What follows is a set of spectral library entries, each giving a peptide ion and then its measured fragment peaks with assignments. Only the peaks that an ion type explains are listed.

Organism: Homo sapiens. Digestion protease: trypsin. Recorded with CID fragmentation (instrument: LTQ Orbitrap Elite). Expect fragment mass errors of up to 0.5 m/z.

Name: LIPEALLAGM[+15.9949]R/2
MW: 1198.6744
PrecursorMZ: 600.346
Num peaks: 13
379.14 4 y_3
450.19 5 y_4
487.36 100 y_9++
524.17 2 b_5
563.28 3 y_5
564.27 1 y_5 M+1
747.30 3 y_7
750.54 3 b_7
751.55 2 b_7 M+1
821.54 3 b_8
822.55 1 b_8 M+1
973.47 9 y_9
974.46 2 y_9 M+1
Confidence: 99%

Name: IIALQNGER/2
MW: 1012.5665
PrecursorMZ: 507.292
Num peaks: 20
199.17 26 a_2
227.16 23 b_2
298.17 14 b_3
361.22 5 y_3
393.33 90 b_4-H2O
411.36 8 b_4
475.35 29 y_4
476.35 10 y_4 M+1
539.30 5 b_5
586.29 6 y_5-NH3
603.35 32 y_5
604.33 6 y_5 M+1
653.34 4 b_6
716.38 19 y_6
717.43 6 y_6 M+1
769.42 3 y_7-H2O
770.43 32 y_7-NH3
771.48 18 y_7-NH3 M+1
787.42 100 y_7
788.42 31 y_7 M+1
Confidence: 99%